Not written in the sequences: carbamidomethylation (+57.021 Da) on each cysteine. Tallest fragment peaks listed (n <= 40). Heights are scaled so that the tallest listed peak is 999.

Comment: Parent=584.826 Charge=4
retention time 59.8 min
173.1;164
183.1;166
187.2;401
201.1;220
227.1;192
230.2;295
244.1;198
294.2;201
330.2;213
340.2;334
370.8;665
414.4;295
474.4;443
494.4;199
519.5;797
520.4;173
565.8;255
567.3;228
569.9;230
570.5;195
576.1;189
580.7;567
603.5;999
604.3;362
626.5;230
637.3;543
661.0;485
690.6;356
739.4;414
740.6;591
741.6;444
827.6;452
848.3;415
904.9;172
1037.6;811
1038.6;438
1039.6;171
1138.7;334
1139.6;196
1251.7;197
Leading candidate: QDLATLDVTKLTPLSHEVISR
Chance of being right: 99%
PTMs: none
Calculated monoisotopic mass: 2335.2747 Da
Intensity explained: 78%
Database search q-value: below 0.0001
Peak identities:
m/z 474.4: y4
m/z 603.5: y5
m/z 740.6: y6
m/z 370.8: y6^2
m/z 827.6: y7
m/z 414.4: y7^2
m/z 1037.6: y9
m/z 519.5: y9^2
m/z 1138.7: y10
m/z 569.9: y10^2
m/z 1251.7: y11
m/z 626.5: y11^2
m/z 690.6: y12^2
m/z 494.4: y13^3
m/z 848.3: y15^2
m/z 565.8: y15^3
m/z 904.9: y16^2
m/z 637.3: y17^3
m/z 661.0: y18^3
m/z 244.1: b2
m/z 227.1: b2-NH3
m/z 340.2: b3-NH3
m/z 739.4: b7-H2O
m/z 580.7: prec-H2O^4
m/z 604.3: y5 13C
m/z 1038.6: y9 13C
m/z 1139.6: y10 13C

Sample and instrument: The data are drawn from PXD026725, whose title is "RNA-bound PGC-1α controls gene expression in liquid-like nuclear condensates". Taxon: Mus musculus. Proteolysis was carried out with trypsin. Fragment m/z values are accurate only to about 0.5.